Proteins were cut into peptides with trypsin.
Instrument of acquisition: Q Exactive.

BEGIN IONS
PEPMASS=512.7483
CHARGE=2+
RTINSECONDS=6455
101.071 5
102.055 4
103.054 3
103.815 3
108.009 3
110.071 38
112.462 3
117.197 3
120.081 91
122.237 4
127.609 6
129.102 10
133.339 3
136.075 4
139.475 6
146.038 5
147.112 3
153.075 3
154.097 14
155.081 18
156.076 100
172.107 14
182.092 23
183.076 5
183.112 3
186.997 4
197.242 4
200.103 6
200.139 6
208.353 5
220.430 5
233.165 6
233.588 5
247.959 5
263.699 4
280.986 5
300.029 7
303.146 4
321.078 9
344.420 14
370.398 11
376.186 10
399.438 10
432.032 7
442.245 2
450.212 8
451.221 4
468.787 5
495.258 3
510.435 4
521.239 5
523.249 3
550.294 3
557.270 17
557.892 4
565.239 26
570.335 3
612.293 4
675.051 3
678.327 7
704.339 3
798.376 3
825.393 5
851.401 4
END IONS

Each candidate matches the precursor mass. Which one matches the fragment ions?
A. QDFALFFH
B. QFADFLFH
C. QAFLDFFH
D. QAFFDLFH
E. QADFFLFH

Answer C: QAFLDFFH. Count the b and y ions that match: 3 for A, 3 for B, 7 for C, 5 for D and 4 for E.

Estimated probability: 99%
Interpreted peaks: 101.071 a1, 110.071 immonium H, 120.081 immonium F, 156.076 y1, 172.107 a2, 182.092 b2-H2O, 183.076 b2-NH3, 200.103 b2, 303.146 y2, 376.186 internal FLD, 442.245 b4-H2O, 450.212 y3, 557.270 b5-H2O, 565.239 y4, 678.327 y5, 704.339 b6-H2O, 825.393 y6, 851.401 b7-H2O